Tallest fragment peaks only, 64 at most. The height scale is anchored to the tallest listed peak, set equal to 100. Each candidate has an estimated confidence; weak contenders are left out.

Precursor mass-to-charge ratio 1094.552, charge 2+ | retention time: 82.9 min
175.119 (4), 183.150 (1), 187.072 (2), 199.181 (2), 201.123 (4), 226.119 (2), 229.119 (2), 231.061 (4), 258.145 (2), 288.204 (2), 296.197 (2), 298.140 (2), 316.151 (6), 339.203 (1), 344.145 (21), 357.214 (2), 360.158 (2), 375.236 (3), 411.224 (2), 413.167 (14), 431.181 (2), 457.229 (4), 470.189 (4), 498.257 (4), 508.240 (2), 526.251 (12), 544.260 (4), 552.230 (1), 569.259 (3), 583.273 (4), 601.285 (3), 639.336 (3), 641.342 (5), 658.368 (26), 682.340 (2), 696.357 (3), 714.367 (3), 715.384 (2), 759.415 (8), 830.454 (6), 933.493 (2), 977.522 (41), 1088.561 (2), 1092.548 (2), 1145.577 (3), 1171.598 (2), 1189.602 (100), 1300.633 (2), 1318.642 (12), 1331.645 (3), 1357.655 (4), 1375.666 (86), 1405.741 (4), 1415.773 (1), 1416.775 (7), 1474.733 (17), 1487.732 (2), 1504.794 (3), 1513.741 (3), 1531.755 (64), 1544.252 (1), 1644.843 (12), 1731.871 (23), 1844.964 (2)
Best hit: DDIISLGVGEPDFATPWSIR, near certain
Mods: none
Calculated monoisotopic mass: 2187.0848 Da
Matched intensity: 86%
Backbone bonds with an ion: 17 of 19
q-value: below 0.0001
Order taken from the database: P16-W17
Assigned peaks:
* 1189.602 = y_10
* 1375.666 = y_12
* 1531.755 = y_14
* 977.522 = y_8
* 658.368 = y_5
* 1731.871 = y_16
* 344.145 = b_3
* 1474.733 = y_13
* 1644.843 = y_15
* 1318.642 = y_11
* 526.251 = b_5-H2O
* 759.415 = y_6
* 830.454 = y_7
* 316.151 = a_3
* 641.342 = y_5-NH3
* 201.123 = int. IS
* 544.260 = b_5
* 231.061 = b_2
* 457.229 = b_4
* 175.119 = y_1
* 1357.655 = y_12-H2O
* 714.367 = b_7
* 696.357 = b_7-H2O
* 639.336 = b_6-H2O
* 1513.741 = y_14-H2O
* 375.236 = y_3
* 1300.633 = y_11-H2O
* 258.145 = int. SLG
* 360.158 = int. PDF
* 1092.548 = y_9
* 1171.598 = y_10-H2O
* 229.119 = int. DI
* 187.072 = int. GE
* 288.204 = y_2
* 357.214 = int. SLGV
* 1844.964 = y_17

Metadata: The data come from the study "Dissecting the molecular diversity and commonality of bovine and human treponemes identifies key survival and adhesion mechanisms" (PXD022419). Sample conditions: organism: Treponema phagedenis; material: cell pellet. Peptides were generated by digestion with trypsin. The experiment used Q Exactive as its mass spectrometer.